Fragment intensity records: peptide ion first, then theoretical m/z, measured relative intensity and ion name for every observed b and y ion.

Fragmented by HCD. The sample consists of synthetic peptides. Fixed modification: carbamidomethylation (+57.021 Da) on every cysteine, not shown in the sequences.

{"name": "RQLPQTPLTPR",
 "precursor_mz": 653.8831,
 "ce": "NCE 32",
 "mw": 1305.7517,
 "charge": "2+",
 "peak_list": [[175.119, 43, "y1"], [272.172, 53, "y2"], [285.167, 22, "b2"], [312.185, 18, "b5^2"], [362.709, 14, "b6^2"], [373.219, 7, "y3"], [398.251, 35, "b3"], [455.261, 15, "y8^2"], [511.803, 4, "y9^2"], [518.301, 13, "b9^2"], [583.356, 32, "y5"], [623.362, 86, "b5"], [684.404, 14, "y6"], [724.410, 71, "b6"], [812.462, 5, "y7"], [909.515, 100, "y8"], [934.547, 38, "b8"], [1022.599, 42, "y9"], [1035.595, 78, "b9"], [1132.647, 7, "b10"], [1150.658, 97, "y10"]]}

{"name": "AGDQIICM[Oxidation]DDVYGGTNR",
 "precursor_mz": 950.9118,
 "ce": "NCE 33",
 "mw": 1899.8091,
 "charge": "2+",
 "peak_list": [[129.066, 7, "b2"], [175.119, 15, "y1"], [244.093, 86, "b3"], [289.162, 9, "y2"], [372.151, 100, "b4"], [390.210, 8, "y3"], [447.231, 17, "y4"], [485.235, 66, "b5"], [504.252, 67, "y5"], [598.320, 15, "b6"], [652.256, 6, "y11^2"], [667.316, 66, "y6"], [708.798, 1, "y12^2"], [758.350, 3, "b7"], [766.384, 39, "y7"], [881.411, 31, "y8"], [905.386, 1, "b8"], [996.438, 29, "y9"], [1135.439, 2, "b10"], [1143.474, 20, "y10"], [1234.508, 2, "b11"], [1303.504, 65, "y11"], [1416.588, 52, "y12"], [1529.672, 8, "y13"]]}

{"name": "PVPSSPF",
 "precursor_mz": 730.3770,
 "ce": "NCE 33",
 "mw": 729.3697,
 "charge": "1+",
 "peak_list": [[166.086, 2, "y1"], [197.128, 16, "b2"], [263.139, 100, "y2"], [294.181, 3, "b3"], [350.171, 40, "y3"], [381.213, 3, "b4"], [437.203, 3, "y4"], [468.245, 11, "b5"], [534.256, 77, "y5"], [633.324, 5, "y6"]]}

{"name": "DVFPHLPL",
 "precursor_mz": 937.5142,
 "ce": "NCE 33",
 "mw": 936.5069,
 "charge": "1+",
 "peak_list": [[215.103, 12, "b2"], [229.155, 10, "y2"], [342.239, 8, "y3"], [362.171, 14, "b3"], [459.224, 13, "b4"], [479.298, 2, "y4"], [576.350, 11, "y5"], [596.283, 100, "b5"], [709.367, 36, "b6"], [723.419, 1, "y6"]]}

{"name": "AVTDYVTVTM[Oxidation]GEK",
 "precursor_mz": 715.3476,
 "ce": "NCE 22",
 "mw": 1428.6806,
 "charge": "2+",
 "peak_list": [[147.113, 7, "y1"], [171.113, 23, "b2"], [272.160, 12, "b3"], [333.177, 9, "y3"], [387.187, 14, "b4"], [480.212, 10, "y4"], [522.258, 18, "y9^2"], [550.251, 38, "b5"], [581.260, 41, "y5"], [630.295, 39, "y11^2"], [649.319, 33, "b6"], [679.829, 3, "y12^2"], [680.328, 24, "y6"], [750.367, 10, "b7"], [781.376, 100, "y7"], [849.435, 5, "b8"], [880.444, 62, "y8"], [950.483, 2, "b9"], [1043.508, 24, "y9"], [1097.518, 2, "b10"], [1158.535, 19, "y10"], [1259.582, 30, "y11"], [1283.582, 3, "b12"]]}

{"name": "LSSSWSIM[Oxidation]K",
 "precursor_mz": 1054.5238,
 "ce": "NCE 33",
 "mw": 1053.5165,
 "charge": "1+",
 "peak_list": [[147.113, 6, "y1"], [201.123, 13, "b2"], [288.155, 3, "b3"], [294.148, 100, "y2"], [375.187, 13, "b4"], [407.232, 50, "y3"], [494.264, 87, "y4"], [561.267, 24, "b5"], [648.299, 28, "b6"], [680.344, 31, "y5"], [761.383, 14, "b7"], [767.376, 10, "y6"], [854.408, 14, "y7"], [908.418, 4, "b8"], [941.440, 9, "y8"]]}

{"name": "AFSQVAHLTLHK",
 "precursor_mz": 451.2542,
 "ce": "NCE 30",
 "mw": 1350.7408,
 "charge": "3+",
 "peak_list": [[147.113, 14, "y1"], [219.113, 20, "b2"], [284.172, 14, "y2"], [306.145, 2, "b3"], [374.727, 8, "y6^2"], [397.256, 5, "y3"], [410.245, 8, "y7^2"], [459.780, 14, "y8^2"], [498.303, 12, "y4"], [523.809, 7, "y9^2"], [567.325, 100, "y10^2"], [611.388, 16, "y5"], [640.859, 14, "y11^2"], [748.446, 23, "y6"], [819.484, 33, "y7"], [918.552, 20, "y8"]]}

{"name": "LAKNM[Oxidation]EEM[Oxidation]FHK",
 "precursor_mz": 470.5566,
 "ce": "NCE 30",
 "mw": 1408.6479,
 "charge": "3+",
 "peak_list": [[147.113, 18, "y1"], [185.128, 17, "b2"], [284.172, 16, "y2"], [287.655, 2, "b5^2"], [289.641, 2, "y4^2"], [354.163, 3, "y5^2"], [416.697, 2, "b7^2"], [431.240, 9, "y3"], [549.223, 19, "y8^2"], [574.302, 3, "b5"], [578.276, 14, "y4"], [613.271, 51, "y9^2"], [648.789, 100, "y10^2"], [707.318, 12, "y5"], [836.361, 10, "y6"], [983.396, 6, "y7"], [1097.439, 10, "y8"]]}

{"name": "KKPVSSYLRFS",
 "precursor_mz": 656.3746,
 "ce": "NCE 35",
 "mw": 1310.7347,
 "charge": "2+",
 "peak_list": [[106.050, 1, "y1"], [257.197, 20, "b2"], [409.219, 3, "y3"], [522.303, 4, "y4"], [528.280, 15, "y9^2"], [592.327, 9, "y10^2"], [772.399, 9, "y6"], [859.431, 42, "y7"], [958.499, 13, "y8"], [1055.552, 100, "y9"], [1183.647, 3, "y10"]]}